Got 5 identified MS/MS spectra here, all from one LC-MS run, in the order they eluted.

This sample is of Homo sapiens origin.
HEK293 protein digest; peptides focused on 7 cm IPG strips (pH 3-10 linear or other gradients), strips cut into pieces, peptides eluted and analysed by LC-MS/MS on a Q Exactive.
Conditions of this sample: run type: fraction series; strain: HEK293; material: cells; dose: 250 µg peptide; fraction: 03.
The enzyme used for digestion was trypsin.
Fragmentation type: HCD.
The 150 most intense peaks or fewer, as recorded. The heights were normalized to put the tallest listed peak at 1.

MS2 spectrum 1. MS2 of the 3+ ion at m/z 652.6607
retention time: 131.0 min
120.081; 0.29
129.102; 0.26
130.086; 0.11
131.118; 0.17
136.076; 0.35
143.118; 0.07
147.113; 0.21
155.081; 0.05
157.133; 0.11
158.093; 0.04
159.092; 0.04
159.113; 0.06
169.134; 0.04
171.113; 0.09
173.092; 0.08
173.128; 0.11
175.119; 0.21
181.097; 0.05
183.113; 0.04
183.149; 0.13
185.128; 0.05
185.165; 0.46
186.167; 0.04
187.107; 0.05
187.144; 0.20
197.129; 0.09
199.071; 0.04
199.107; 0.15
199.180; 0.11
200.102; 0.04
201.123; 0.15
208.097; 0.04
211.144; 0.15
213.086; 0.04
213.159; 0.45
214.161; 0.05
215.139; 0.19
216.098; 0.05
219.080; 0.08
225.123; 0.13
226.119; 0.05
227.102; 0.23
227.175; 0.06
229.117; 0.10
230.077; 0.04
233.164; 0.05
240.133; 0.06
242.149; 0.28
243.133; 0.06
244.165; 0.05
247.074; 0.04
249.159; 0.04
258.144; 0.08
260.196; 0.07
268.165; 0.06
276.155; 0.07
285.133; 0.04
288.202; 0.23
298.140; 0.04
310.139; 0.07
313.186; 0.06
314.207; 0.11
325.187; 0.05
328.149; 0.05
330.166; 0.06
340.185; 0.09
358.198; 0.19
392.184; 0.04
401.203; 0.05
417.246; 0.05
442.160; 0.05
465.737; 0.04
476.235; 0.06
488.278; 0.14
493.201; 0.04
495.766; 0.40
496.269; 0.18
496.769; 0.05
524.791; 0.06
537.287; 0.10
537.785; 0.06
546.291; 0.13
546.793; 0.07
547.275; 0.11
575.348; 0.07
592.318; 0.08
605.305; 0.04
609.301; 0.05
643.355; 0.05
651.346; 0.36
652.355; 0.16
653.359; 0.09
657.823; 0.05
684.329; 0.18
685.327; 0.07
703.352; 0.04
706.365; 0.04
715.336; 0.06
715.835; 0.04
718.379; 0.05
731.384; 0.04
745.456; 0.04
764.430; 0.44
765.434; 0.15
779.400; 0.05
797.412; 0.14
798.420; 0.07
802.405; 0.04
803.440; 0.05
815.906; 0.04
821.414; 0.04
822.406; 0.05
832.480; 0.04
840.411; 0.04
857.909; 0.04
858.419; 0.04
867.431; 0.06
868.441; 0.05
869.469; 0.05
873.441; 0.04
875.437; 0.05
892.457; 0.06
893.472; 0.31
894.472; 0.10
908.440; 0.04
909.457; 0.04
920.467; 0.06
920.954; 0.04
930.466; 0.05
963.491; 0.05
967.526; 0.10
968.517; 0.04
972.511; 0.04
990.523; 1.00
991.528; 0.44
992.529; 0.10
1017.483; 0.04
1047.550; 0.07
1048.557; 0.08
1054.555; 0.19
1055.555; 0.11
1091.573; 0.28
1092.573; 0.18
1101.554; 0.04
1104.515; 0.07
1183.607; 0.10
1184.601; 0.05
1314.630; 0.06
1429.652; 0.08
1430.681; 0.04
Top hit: LQATLDMQ[+0.9840]SGIIHAAEEK [very high, 99%]
Neutral mass: 1954.960 Da
Fragment annotation:
- y1+, 147.113
- y2+, 276.155
- y4+, 476.235
- y5+, 547.275
- y6+, 684.329
- y7+, 797.412
- y9+, 967.526
- y10+, 1054.555
- y11+, 1183.607
- y12+, 1314.630
- y12++, 657.823
- y13+, 1429.652
- y13++, 715.336
- y15++, 822.406
- y16++, 857.909
- b2+, 242.149
- b3+, 313.186
- y1-H2O+, 129.102
- y1-NH3+, 130.086
- y2-H2O+, 258.144
- y7-H2O+, 779.400
- y8-NH3+, 893.472
- b2-NH3+, 225.123
- TLD internal, 330.166
- ATLD internal, 401.203
- y6+ isotope, 685.327
- y13++ isotope, 715.835
- y7+ isotope, 798.420
- y16++ isotope, 858.419
- y8-NH3+ isotope, 894.472
- y10+ isotope, 1055.555
- y11+ isotope, 1184.601

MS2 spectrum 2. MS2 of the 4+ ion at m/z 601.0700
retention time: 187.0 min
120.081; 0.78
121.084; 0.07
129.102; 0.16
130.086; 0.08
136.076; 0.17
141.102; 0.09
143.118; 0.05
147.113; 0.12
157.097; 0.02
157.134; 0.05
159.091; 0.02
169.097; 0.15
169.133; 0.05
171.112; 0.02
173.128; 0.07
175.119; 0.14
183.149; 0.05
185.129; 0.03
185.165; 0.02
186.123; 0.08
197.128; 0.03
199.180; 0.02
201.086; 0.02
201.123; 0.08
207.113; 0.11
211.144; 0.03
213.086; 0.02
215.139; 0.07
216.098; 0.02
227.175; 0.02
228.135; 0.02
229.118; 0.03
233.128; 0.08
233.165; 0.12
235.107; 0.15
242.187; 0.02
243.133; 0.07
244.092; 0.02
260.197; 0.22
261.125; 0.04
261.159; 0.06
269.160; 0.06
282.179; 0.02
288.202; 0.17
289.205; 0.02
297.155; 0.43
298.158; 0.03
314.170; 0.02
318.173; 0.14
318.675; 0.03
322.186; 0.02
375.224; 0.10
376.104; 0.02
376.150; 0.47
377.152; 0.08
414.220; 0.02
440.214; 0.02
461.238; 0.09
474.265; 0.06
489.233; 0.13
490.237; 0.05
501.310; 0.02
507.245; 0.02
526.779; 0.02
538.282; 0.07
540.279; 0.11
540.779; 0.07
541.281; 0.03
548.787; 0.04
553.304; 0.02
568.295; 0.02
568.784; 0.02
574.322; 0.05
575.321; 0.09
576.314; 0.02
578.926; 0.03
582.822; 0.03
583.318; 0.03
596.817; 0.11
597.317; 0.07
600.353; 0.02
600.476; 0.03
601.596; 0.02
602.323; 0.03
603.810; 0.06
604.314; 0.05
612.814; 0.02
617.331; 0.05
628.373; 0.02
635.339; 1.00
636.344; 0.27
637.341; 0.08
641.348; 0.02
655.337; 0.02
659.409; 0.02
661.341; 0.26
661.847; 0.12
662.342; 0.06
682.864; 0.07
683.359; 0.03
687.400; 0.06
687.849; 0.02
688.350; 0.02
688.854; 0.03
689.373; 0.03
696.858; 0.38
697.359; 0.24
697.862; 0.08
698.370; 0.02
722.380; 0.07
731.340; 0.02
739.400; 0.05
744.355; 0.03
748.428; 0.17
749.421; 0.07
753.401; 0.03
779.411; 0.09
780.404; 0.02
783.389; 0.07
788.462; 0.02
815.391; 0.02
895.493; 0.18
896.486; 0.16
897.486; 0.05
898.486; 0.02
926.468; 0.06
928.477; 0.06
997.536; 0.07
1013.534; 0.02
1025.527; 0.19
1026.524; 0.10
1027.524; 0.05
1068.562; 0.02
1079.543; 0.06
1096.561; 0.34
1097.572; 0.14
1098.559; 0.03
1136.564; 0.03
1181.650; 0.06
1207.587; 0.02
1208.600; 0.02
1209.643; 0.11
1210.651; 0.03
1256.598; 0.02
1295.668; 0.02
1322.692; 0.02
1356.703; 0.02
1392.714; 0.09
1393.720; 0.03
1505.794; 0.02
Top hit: PAQPALSREELEALFLPYDLK at M+1 [high, 90%]
Neutral mass: 2400.251 Da (M+1 peak)
Fragment annotation:
- y1+, 147.113
- y2+, 260.197
- y3+, 375.224
- y4+, 538.282
- y5+, 635.339
- y5++, 318.173
- y6+, 748.428
- y7+, 895.493
- b2+, 169.097
- b3+, 297.155
- b10+, 1079.543
- b10++, 540.279
- b11++, 596.817
- b12++, 661.341
- b13+, 1392.714
- b13++, 696.858
- b14+, 1505.794
- b14++, 753.401
- b18++, 1013.534
- y1-H2O+, 129.102
- y1-NH3+, 130.086
- y2-H2O+, 242.187
- y5-H2O+, 617.331
- b13-H2O++, 687.849
- b13-NH3++, 688.350
- a2+, 141.102
- a3+, 269.160
- AL-CO internal, 157.134
- LS-CO internal, 173.128
- LP-CO internal, 183.149
- AL internal, 185.129
- EA internal, 201.086
- LS internal, 201.123
- LP internal, 211.144
- EL-CO internal, 215.139
- DL internal, 229.118
- PY-CO internal, 233.128
- LF-CO internal, 233.165
- EL internal, 243.133
- PY internal, 261.125
- LF internal, 261.159
- PAL internal, 282.179
- LEA internal, 314.170
- PYD internal, 376.150
- EALF internal, 461.238
- LPYD internal, 489.233
- immonium F, 120.081
- immonium Y, 136.076
- immonium F isotope, 121.084
- b3+ isotope, 298.158
- y5++ isotope, 318.675
- PYD internal isotope, 377.152
- LPYD internal isotope, 490.237
- b10++ isotope, 540.779
- b10++ 2nd isotope, 541.281
- b11++ isotope, 597.317
- y5+ isotope, 636.344
- b12++ isotope, 661.847
- b13-NH3++ isotope, 688.854
- b13++ isotope, 697.359
- b13++ 2nd isotope, 697.862
- b13+ isotope, 1393.720

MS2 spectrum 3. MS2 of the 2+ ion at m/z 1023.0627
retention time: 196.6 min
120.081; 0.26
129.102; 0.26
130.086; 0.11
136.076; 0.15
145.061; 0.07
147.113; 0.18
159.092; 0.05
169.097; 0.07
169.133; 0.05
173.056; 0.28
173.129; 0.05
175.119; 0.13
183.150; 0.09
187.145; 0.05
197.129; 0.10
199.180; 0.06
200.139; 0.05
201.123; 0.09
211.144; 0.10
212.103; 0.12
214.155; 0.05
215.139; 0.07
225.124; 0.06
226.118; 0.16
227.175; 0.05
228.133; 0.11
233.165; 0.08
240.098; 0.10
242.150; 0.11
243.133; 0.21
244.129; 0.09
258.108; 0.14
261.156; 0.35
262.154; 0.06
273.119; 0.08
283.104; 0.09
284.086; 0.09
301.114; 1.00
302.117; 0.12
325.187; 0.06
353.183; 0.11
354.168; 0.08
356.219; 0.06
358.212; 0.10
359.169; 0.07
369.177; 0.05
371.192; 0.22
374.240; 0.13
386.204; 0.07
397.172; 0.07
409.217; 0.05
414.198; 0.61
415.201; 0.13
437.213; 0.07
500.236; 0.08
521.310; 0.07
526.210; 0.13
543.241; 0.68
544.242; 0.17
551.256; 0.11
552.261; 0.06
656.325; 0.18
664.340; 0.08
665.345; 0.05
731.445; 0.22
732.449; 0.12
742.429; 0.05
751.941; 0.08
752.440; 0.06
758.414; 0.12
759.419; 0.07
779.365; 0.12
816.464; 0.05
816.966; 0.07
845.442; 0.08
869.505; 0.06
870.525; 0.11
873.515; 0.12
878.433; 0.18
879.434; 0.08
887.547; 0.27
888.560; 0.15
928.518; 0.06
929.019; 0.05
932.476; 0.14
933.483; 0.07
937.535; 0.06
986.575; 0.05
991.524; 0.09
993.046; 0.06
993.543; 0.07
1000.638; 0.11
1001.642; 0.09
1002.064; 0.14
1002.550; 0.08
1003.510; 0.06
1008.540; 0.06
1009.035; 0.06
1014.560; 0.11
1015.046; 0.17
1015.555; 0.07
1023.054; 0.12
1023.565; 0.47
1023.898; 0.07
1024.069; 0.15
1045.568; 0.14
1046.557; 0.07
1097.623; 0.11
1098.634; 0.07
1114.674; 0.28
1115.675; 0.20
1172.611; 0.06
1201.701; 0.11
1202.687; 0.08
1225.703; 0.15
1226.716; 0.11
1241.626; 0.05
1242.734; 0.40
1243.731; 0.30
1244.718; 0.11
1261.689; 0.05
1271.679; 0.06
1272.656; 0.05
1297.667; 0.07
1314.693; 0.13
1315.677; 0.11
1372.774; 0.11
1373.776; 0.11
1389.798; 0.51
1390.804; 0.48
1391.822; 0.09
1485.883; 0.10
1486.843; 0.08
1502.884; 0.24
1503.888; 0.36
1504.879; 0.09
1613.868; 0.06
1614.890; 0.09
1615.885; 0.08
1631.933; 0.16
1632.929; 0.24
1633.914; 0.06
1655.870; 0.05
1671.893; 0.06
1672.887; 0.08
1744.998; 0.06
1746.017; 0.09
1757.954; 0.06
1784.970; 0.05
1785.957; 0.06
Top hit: [+43.0058]-EQLELFQNIRPLFINK [very high, 99%]
Neutral mass: 2044.111 Da
Fragment annotation:
- y1+, 147.113
- y2+, 261.156
- y3+, 374.240
- y4+, 521.310
- y6+, 731.445
- y7+, 887.547
- y8+, 1000.638
- y9+, 1114.674
- y10+, 1242.734
- y11+, 1389.798
- y12+, 1502.884
- y12++, 751.941
- y13+, 1631.933
- y13++, 816.464
- y14+, 1744.998
- b1+, 173.056
- b2+, 301.114
- b3+, 414.198
- b4+, 543.241
- b5+, 656.325
- b10+, 1314.693
- b13+, 1671.893
- b14+, 1784.970
- y1-H2O+, 129.102
- y1-NH3+, 130.086
- y2-NH3+, 244.129
- y7-NH3+, 870.525
- y10-NH3+, 1225.703
- y11-NH3+, 1372.774
- y13-NH3+, 1614.890
- y15-NH3++, 928.518
- b2-H2O+, 283.104
- b2-NH3+, 284.086
- b3-NH3+, 397.172
- b4-NH3+, 526.210
- a1+, 145.061
- a2+, 273.119
- a3+, 386.204
- PL-CO internal, 183.150
- NI-CO internal, 200.139
- PL internal, 211.144
- QL-CO internal, 214.155
- LE-CO internal, 215.139
- LE-H2O internal, 225.124
- NI internal, 228.133
- QL internal, 242.150
- LE internal, 243.133
- QLE-H2O internal, 353.183
- LEL internal, 356.219
- PLF internal, 358.212
- QLE internal, 371.192
- immonium F, 120.081
- b2+ isotope, 302.117
- b3+ isotope, 415.201
- b4+ isotope, 544.242
- y6+ isotope, 732.449
- y12++ isotope, 752.440
- y13++ isotope, 816.966
- y15-NH3++ isotope, 929.019
- y8+ isotope, 1001.642
- y9+ isotope, 1115.675
- y10-NH3+ isotope, 1226.716
- y10+ isotope, 1243.731
- y11-NH3+ isotope, 1373.776
- y11+ isotope, 1390.804
- y12+ isotope, 1503.888
- y12+ 2nd isotope, 1504.879
- y13-NH3+ isotope, 1615.885
- y13+ isotope, 1632.929
- b13+ isotope, 1672.887

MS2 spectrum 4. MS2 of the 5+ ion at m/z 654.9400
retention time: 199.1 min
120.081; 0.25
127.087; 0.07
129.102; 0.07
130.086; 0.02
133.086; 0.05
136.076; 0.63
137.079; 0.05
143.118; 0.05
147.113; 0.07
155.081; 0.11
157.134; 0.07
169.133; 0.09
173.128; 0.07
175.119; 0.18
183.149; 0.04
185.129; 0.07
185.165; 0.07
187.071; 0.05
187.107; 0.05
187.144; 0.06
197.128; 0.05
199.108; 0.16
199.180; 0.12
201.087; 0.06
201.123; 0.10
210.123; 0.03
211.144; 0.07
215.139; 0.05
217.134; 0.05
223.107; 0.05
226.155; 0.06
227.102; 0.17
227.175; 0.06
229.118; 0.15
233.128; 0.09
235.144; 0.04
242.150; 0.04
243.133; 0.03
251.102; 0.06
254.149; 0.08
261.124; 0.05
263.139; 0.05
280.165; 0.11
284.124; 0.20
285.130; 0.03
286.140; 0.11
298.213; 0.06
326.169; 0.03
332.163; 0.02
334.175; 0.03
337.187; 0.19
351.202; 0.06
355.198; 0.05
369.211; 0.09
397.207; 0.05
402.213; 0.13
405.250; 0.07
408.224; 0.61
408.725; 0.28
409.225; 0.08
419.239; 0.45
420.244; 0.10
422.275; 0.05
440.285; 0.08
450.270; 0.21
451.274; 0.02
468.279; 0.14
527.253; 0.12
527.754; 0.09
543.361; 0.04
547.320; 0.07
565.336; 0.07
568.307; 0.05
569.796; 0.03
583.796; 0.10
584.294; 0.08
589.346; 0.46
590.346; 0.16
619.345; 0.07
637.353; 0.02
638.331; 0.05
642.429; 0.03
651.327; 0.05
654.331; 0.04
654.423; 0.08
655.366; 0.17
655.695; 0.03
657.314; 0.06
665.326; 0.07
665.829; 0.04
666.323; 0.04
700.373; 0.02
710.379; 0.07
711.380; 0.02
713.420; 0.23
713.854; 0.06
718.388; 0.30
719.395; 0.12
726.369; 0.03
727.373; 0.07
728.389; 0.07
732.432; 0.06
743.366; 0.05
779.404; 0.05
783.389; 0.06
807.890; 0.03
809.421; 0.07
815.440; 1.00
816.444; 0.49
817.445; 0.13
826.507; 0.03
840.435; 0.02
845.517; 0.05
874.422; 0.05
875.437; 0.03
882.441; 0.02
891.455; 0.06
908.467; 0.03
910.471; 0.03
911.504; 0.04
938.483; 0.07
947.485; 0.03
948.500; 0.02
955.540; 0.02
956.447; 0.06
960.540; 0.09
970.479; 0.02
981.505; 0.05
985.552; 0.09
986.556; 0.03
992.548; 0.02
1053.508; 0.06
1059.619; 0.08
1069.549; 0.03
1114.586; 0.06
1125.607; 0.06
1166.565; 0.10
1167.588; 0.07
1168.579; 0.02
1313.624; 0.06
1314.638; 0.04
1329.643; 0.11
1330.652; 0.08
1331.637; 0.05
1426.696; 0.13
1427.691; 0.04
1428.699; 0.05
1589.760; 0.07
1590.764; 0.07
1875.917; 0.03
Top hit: GPVTIPYPLFQSHVEDLYVEGLPEGIPFR at M+1 [high, 85%]
Neutral mass: 3269.664 Da (M+1 peak)
Fragment annotation:
- y1+, 175.119
- y3+, 419.239
- y3++, 210.123
- y5+, 589.346
- y6+, 718.388
- y7+, 815.440
- y7++, 408.224
- y9+, 985.552
- y10+, 1114.586
- b2+, 155.081
- b3+, 254.149
- b4+, 355.198
- b5+, 468.279
- b6+, 565.336
- b7+, 728.389
- b17++, 947.485
- y3-NH3+, 402.213
- y6-H2O+, 700.373
- y8-NH3+, 911.504
- y16-NH3++, 908.467
- b4-H2O+, 337.187
- b5-H2O+, 450.270
- b6-H2O+, 547.320
- b16-NH3++, 882.441
- b17-H2O++, 938.483
- b19-H2O++, 1069.549
- a2+, 127.087
- a3+, 226.155
- a5+, 440.285
- PV-CO internal, 169.133
- VT-CO internal, 173.128
- IP-CO internal, 183.149
- EG internal, 187.071
- TI-CO internal, 187.144
- PV internal, 197.128
- PE-CO internal, 199.108
- VT internal, 201.123
- IP internal, 211.144
- TI internal, 215.139
- PE internal, 227.102
- VE internal, 229.118
- PY-CO internal, 233.128
- YV-CO internal, 235.144
- PY internal, 261.124
- YV internal, 263.139
- PEG internal, 284.124
- VEG internal, 286.140
- EGLP internal, 397.207
- immonium F, 120.081
- immonium Y, 136.076
- immonium Y isotope, 137.079
- PEG internal isotope, 285.130
- y7++ isotope, 408.725
- y7++ 2nd isotope, 409.225
- y3+ isotope, 420.244
- b5-H2O+ isotope, 451.274
- y5+ isotope, 590.346
- y6+ isotope, 719.395
- y7+ isotope, 816.444
- y7+ 2nd isotope, 817.445
- y9+ isotope, 986.556

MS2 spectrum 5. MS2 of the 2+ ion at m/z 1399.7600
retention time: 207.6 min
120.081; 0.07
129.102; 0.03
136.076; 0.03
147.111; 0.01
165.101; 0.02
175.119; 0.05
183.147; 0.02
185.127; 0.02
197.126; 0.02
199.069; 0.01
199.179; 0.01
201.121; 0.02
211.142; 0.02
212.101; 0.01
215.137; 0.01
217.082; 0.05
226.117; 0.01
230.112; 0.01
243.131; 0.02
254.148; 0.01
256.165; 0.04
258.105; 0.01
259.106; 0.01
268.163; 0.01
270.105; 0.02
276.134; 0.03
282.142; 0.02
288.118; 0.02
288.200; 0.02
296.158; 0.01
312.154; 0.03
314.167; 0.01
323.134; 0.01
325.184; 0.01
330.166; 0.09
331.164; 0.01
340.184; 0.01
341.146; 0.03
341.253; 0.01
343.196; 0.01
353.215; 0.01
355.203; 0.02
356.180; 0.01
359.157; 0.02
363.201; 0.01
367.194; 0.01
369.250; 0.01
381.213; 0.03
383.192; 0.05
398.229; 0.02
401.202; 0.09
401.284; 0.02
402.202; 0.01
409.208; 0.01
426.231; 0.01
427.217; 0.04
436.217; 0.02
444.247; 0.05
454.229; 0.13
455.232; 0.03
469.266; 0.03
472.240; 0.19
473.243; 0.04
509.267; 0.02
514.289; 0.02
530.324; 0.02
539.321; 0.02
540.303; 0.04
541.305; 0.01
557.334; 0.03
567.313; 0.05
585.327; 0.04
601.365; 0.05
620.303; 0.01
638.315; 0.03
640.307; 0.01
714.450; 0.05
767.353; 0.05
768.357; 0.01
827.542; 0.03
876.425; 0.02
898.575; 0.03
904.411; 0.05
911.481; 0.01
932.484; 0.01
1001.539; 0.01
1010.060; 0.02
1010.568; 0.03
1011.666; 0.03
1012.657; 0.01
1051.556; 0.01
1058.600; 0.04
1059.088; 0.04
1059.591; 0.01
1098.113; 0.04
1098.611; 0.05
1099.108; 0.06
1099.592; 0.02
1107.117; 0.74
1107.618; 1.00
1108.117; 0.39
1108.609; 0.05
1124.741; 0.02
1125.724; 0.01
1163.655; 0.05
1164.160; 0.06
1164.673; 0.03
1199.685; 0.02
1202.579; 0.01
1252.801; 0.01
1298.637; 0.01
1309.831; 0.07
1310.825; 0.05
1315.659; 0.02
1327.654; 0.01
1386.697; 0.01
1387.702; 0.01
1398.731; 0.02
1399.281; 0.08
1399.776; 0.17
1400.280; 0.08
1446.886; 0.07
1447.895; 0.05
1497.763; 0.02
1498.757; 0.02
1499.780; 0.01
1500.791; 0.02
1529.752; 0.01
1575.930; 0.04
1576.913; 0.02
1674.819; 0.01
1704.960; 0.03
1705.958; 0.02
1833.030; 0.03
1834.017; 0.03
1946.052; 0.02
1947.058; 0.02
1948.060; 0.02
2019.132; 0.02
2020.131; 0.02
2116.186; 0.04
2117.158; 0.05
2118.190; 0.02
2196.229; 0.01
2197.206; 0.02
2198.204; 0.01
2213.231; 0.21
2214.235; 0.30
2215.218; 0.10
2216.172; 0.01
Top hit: SELAALPPSVQEEHGQLLALLAELLR at M+1 [high, 90%]
Neutral mass: 2797.505 Da (M+1 peak)
Fragment annotation:
- y1+, 175.119
- y2+, 288.200
- y3+, 401.284
- y4+, 530.324
- y5+, 601.365
- y6+, 714.450
- y7+, 827.542
- y8+, 898.575
- y9+, 1011.666
- y10+, 1124.741
- y11+, 1252.801
- y12+, 1309.831
- y13+, 1446.886
- y14+, 1575.930
- y15+, 1704.960
- y16+, 1833.030
- y18+, 2019.132
- y18++, 1010.060
- y19+, 2116.186
- y19++, 1058.600
- y20+, 2213.231
- y20++, 1107.117
- y21++, 1163.655
- b2+, 217.082
- b3+, 330.166
- b4+, 401.202
- b5+, 472.240
- b6+, 585.327
- b21+, 2197.206
- y18-NH3++, 1001.539
- y20-NH3+, 2196.229
- y20-H2O++, 1098.113
- y20-NH3++, 1098.611
- b2-H2O+, 199.069
- b3-H2O+, 312.154
- b4-H2O+, 383.192
- b5-H2O+, 454.229
- b6-H2O+, 567.313
- a5+, 444.247
- a6+, 557.334
- precursor++, 1399.281
- LA internal, 185.127
- LP internal, 211.142
- LAA internal, 256.165
- LAAL internal, 369.250
- PPSV internal, 381.213
- PPSVQE internal, 638.315
- b4+ isotope, 402.202
- b5-H2O+ isotope, 455.232
- b5+ isotope, 473.243
- y18++ isotope, 1010.568
- y20-NH3++ isotope, 1099.108
- y20++ isotope, 1107.618
- y20++ 2nd isotope, 1108.117
- y21++ isotope, 1164.160
- y12+ isotope, 1310.825
- precursor++ isotope, 1399.776
- precursor++ 2nd isotope, 1400.280
- y13+ isotope, 1447.895
- y15+ isotope, 1705.958
- y18+ isotope, 2020.131
- b21+ isotope, 2198.204
- y20+ isotope, 2214.235